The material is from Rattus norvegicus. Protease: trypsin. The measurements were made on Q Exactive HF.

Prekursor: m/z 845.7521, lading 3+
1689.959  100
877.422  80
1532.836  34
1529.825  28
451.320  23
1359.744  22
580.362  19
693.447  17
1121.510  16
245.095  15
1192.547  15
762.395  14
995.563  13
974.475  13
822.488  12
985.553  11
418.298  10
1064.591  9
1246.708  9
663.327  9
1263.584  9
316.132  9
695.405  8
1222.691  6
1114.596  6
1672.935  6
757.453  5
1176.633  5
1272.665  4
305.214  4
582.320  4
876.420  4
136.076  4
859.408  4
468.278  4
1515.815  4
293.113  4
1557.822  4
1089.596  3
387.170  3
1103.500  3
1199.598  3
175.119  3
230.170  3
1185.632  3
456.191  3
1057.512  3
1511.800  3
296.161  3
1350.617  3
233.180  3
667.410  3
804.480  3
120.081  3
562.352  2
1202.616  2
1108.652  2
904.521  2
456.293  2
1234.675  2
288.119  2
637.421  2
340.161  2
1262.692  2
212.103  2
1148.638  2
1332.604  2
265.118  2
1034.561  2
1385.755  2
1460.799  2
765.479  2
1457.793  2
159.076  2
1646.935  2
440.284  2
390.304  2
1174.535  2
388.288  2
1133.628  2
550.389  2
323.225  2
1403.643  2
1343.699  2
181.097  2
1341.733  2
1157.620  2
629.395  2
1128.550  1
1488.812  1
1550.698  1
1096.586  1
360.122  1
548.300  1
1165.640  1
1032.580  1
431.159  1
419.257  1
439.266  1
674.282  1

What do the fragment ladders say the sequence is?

The uncharged mass of the precursor at m/z 845.7521 (3+) is 2534.234 Da.

The y ladder begins at 19.018 (water plus a proton) and is read from the C-terminus:
y1 451.320: +432.302 = K(+304.21)
y2 580.362: +129.042 = E
y3 693.447: +113.085 = L/I
y4 822.488: +129.041 = E
y5 985.553: +163.065 = Y
y6 1114.596: +129.043 = E
y7 1185.632: +71.036 = A
y8 1272.665: +87.033 = S
y9 1343.699: +71.034 = A
From the last y ion up to MH+: 1191.54 = a gap, not read here

We read the b series from the N-terminus, starting from a proton (1.007):
b1 419.257: +418.250 = N with the terminal +304.21
b2 548.300: +129.043 = E
b3 663.327: +115.027 = D
b4 762.395: +99.068 = V
b5 877.422: +115.027 = D
b6 974.475: +97.053 = P
b7 1121.510: +147.035 = M(+15.99)
b8 1192.547: +71.037 = A
b9 1263.584: +71.037 = A
b10 1350.617: +87.033 = S
b12 1550.698: +200.081 = a gap that may be A + E (this step gives no order)

Answer: the peptide is [TMTpro]-NEDVDPM[Oxidation]AASAEYELEK[TMTpro], with calculated mass 2534.234 Da. Telling L from I takes more than these masses.

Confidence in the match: 99%
Marked peaks: y1 at 451.32; y2 at 580.36; y3 at 693.45; y4 at 822.49; y5 at 985.55; y6 at 1114.60; y7 at 1185.63; y8 at 1272.67; y9 at 1343.70; b1 at 419.26; b2 at 548.30; b3 at 663.33; b4 at 762.40; b5 at 877.42; b6 at 974.48; b7 at 1121.51; b8 at 1192.55; b9 at 1263.58; b10 at 1350.62; b12 at 1550.70; y2-H2O at 562.35; y4-H2O at 804.48; y6-H2O at 1096.59; b5-H2O at 859.41; b7-CH4SO at 1057.51; b7-H2O at 1103.50; b8-CH4SO at 1128.55; b8-H2O at 1174.54; b10-H2O at 1332.60; b11-H2O at 1403.64; int. AS at 159.08; int. PM[Oxidation] at 245.10; int. EY-CO at 265.12; int. SAE at 288.12; int. EY at 293.11; int. PM[Oxidation]A at 316.13; int. DPM[Oxidation] at 360.12; int. PM[Oxidation]AA at 387.17; int. DPM[Oxidation]A at 431.16; Imm-Y at 136.08; intact tag at 305.21
Likely co-fragmented peptide: [TMTpro]-YNLPNQVTPLAR (2+, m/z 845.48): y1 at 175.12; y4 at 456.29; b2 at 582.32; b3 at 695.41; y9 at 995.56; b6 at 1034.56; y10 at 1108.65; b7 at 1133.63; y11 at 1222.69; b8 at 1234.68